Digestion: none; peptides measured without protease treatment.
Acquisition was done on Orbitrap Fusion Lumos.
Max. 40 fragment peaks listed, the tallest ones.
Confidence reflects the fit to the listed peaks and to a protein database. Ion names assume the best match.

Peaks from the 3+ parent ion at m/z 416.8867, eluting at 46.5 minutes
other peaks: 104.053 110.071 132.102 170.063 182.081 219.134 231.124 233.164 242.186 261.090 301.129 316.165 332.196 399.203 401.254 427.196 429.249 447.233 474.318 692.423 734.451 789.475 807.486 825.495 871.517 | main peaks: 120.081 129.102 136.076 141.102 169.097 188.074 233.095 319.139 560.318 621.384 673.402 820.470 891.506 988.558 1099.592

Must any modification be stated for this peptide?
None.

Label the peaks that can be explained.
182.081 y1 +Y, 319.139 y2 +H, 447.233 y3 +K, 560.318 y4 +I, 673.402 y5 +I, 820.470 y6 +F, 891.506 y7 +A, 988.558 y8 +P, 261.090 b2 +ME, 301.129 y2-H2O, 1099.592 y9-H2O, 233.095 a2, 141.102 int(PA-CO), 169.097 int(PA), 242.186 int(IK), 316.165 int(PAF), 332.196 int(AFI), 429.249 int(PAFI), 104.053 imm M, 110.071 imm H, 120.081 imm F, 136.076 imm Y

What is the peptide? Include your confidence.
MEPAFIIKHY [very strong]

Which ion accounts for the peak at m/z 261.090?
Peak at m/z 261.090, assigned b2: the first 2 residues (ME), charge 1+.

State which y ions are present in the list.
y1, y2, y3, y4, y5, y6, y7 and y8.